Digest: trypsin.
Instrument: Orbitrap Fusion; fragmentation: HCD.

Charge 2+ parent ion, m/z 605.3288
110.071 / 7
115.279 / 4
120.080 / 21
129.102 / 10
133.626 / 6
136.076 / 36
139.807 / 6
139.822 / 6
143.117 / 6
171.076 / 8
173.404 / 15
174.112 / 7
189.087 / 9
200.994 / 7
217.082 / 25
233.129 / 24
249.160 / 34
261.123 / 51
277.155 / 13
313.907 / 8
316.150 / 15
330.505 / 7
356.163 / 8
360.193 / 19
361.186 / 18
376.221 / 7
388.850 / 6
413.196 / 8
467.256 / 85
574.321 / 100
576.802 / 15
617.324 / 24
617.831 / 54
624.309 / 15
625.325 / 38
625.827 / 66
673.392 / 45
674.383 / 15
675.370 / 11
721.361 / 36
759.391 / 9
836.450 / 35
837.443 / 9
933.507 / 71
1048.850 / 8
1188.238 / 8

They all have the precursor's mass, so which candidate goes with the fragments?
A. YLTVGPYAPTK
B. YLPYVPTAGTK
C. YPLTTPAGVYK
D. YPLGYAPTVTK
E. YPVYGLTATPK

The answer is B. Tally of matched b and y ions: 3 for A, 7 for B, 2 for C, 2 for D and 2 for E.

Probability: 99%
Marked peaks:
* 129.102 = y1-H2O
* 136.076 = Imm-Y
* 233.129 = PY-CO internal
* 249.160 = a2
* 261.123 = PY internal
* 277.155 = b2
* 360.193 = PYV internal
* 376.221 = y4
* 467.256 = y9²⁺
* 574.321 = y6
* 673.392 = y7
* 836.450 = y8
* 933.507 = y9